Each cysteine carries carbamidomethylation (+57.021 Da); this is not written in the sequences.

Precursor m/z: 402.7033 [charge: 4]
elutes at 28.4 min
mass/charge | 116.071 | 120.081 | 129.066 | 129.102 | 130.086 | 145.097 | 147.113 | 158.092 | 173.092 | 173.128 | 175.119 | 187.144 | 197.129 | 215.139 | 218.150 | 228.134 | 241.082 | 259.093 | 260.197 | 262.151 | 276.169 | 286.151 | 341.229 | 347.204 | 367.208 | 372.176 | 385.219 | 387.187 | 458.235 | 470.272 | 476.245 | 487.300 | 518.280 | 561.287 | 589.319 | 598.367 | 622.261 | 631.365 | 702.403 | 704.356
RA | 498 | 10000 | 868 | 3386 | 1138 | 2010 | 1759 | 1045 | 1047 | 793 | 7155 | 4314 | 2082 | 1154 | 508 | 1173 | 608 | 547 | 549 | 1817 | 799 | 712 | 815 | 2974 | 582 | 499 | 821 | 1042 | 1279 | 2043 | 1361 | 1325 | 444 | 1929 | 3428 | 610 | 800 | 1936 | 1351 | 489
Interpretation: RLAEKEEEFEATR [probable, 90%]
Mods: none | Molecular formula: C68H110N20O25 | Intensity explained: 49% | Backbone bonds with an ion: 7 of 12 | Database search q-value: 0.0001 | Observed mass: 1606.784 Da | Residues the ladder does not order: R1-A3, E6-F9
Matched peaks: 120.081 is immonium F, 175.119 is y1, 347.204 is y3, 470.272 is b4, 145.097 is int. AT-CO, 476.245 is y4, 458.235 is y4-H2O, 173.092 is int. AT, 158.092 is y1-NH3, 387.187 is int. EKE, 341.229 is b3, 276.169 is y2, 598.367 is b5, 241.082 is int. EE-H2O, 259.093 is int. EE

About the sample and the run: Sample origin: Schistosoma mansoni. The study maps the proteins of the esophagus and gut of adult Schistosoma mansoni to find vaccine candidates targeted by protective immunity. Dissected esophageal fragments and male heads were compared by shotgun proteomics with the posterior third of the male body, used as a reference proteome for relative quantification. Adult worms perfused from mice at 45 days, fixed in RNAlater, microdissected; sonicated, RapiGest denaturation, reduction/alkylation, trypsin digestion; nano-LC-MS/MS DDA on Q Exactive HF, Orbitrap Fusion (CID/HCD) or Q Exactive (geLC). Sample details: material: esophageal fragment; time: adult, 45 days after mouse infection. Protein cleavage by trypsin.